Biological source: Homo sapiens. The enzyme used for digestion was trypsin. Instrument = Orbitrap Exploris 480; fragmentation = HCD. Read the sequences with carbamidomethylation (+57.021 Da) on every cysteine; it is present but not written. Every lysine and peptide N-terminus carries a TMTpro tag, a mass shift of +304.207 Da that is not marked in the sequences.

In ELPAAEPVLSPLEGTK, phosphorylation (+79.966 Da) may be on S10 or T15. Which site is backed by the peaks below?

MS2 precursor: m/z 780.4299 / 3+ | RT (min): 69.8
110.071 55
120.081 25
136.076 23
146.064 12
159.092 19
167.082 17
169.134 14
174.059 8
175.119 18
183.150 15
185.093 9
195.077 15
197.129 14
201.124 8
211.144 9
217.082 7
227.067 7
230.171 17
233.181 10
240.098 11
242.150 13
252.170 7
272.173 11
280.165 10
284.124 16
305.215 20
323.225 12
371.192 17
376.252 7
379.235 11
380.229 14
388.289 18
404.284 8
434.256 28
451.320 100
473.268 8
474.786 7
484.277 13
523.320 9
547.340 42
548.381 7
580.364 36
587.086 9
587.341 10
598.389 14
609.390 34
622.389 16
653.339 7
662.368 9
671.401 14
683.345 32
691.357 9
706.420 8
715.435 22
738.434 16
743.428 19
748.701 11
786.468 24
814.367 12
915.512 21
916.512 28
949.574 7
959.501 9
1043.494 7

Ion evidence (y(6)++ at 474.786, y(3) at 609.390 and y(4) at 738.434) fits S10, not T15. Assigned site S10: ELPAAEPVLS(ph)PLEGTK.

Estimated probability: 0.99
Annotation: 305.215 tag ion, 434.256 b(1), 451.320 y(1), 474.786 y(6)++, 547.340 b(2), 609.390 y(3), 715.435 b(4), 738.434 y(4), 786.468 b(5), 915.512 b(6)